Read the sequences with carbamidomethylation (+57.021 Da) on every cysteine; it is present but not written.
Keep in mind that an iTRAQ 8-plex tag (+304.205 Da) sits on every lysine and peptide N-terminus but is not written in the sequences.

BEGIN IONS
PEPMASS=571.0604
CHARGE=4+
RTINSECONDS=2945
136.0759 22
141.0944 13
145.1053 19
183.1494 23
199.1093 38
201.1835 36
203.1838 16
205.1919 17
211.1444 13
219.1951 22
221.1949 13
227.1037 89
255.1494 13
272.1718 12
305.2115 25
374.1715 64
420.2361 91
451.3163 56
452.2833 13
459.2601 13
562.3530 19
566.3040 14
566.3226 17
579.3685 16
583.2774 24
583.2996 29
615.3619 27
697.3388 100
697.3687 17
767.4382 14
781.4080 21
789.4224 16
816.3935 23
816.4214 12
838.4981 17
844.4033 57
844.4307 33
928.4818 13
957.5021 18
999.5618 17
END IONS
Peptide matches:
  FGGASGFPLGSPLSSPVFPR [90%]
Matched intensity: 15%
Backbone bonds with an ion: 8 of 19
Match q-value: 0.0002
From protein: Desmin (DES, A0ABI7XZW9)
Taxon: Felis catus
Measured neutral mass: 2280.212 Da
Assignments: y2 (272.1718), cleaved tag (305.2115), b1 (452.2833), b3 (566.3226), y5 (615.3619), b6 (781.4080), y7 (789.4224), b7 (928.4818), y9 (999.5618)

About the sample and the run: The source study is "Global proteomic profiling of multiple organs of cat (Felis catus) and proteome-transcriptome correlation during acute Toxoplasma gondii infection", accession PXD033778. The biological material was derived from Felis catus. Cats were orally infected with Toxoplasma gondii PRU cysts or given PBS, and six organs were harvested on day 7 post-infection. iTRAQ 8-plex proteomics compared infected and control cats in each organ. Sample conditions: time: 7 days post-infection. The proteins had been digested by trypsin. The instrument was TripleTOF 5600.